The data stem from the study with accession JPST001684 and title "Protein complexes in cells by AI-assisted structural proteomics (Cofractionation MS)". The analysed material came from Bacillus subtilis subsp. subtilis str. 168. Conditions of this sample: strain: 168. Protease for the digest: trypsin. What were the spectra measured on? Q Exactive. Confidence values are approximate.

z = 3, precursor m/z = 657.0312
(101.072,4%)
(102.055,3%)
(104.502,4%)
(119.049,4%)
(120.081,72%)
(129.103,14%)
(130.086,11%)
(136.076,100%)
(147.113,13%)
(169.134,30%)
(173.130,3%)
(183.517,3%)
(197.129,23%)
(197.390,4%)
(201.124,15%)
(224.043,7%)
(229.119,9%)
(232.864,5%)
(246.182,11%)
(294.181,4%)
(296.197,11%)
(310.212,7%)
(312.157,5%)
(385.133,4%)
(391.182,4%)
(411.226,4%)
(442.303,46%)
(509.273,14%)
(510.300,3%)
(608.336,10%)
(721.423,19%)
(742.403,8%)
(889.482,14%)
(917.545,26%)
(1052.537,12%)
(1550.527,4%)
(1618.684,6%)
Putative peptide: KGTLNVEFYPVLVGSAFK
Confidence in the match: 0.90
Close rivals: -
Mods: none
Molecular formula: C94H145N21O25
Matched intensity: 76%
Backbone bonds with an ion: 8 of 17
From protein: Elongation factor G (fusA, P80868)
Species: Bacillus subtilis
Precursor neutral mass: 1968.072 Da
Order taken from the database: K1-E7, P10-V11, G14-A16
Annotation:
102.055	Imm-E
120.081	Imm-F
129.103	y1-H2O
130.086	y1-NH3
136.076	Imm-Y
147.113	y1
169.134	int. PV-CO
197.129	int. PV
201.124	int. VE-CO
229.119	int. VE
294.181	y2
310.212	int. PVL
509.273	y5
608.336	y6
721.423	y7
742.403	b7
889.482	b8
917.545	y9
1052.537	b9